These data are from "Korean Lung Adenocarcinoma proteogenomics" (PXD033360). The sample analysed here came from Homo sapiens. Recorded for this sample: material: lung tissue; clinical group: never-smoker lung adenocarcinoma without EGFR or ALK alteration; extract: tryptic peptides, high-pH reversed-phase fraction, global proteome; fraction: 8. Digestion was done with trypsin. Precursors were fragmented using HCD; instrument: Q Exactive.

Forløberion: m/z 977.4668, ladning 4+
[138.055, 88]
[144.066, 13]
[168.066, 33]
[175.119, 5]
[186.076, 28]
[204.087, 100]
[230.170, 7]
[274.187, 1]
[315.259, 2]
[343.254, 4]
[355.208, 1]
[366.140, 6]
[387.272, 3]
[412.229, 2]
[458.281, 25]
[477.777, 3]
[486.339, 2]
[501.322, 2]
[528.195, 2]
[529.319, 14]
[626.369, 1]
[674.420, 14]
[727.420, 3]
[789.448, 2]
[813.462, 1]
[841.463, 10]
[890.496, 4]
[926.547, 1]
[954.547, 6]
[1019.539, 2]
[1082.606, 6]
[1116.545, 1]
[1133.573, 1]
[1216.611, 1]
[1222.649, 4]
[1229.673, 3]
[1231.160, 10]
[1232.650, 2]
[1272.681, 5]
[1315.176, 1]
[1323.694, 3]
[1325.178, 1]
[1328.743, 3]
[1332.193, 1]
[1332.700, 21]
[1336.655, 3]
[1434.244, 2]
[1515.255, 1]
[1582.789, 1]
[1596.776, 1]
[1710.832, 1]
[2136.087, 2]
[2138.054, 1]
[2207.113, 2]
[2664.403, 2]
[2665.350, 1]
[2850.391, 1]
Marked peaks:
  175.12 y(1) +R
  274.19 y(2) +V
  387.27 y(3) +L
  486.34 y(4) +V
  674.42 y(6) +ST
  789.45 y(7) +D
  890.50 y(8) +T
  1019.54 y(9) +E
  1133.57 y(10) +N
  1232.65 y(11) +V
  343.25 b(1) +(tmt)-L
  458.28 b(2) +D
  529.32 b(3) +A
  626.37 b(4) +P
  727.42 b(5) +T
  841.46 b(6) +N
  954.55 b(7) +L
  1082.61 b(8) +Q
  1229.67 b(9) +F
  1328.74 b(10) +V
  1116.55 y(10)-NH3
  315.26 a(1)
  501.32 a(3)
  813.46 a(6)
  926.55 a(7)
  138.06 oxonium HexNAc fragment
  144.07 oxonium HexNAc fragment
  168.07 oxonium HexNAc-2H2O
  186.08 oxonium HexNAc-H2O
  204.09 oxonium HexNAc
  366.14 oxonium HexHexNAc
  528.20 oxonium Hex2HexNAc
  1231.16 Y0^2
  1332.70 Y1^2
  1434.24 Y2^2
  1515.26 Y3^2
  2664.40 Y1
  230.17 whole tag
First choice: (tmt)-LDAPTNLQFVNETDSTVLVR plus an N-glycan near 1445 Da; its composition is open, taking the precursor as the M+1 isotope peak (90%)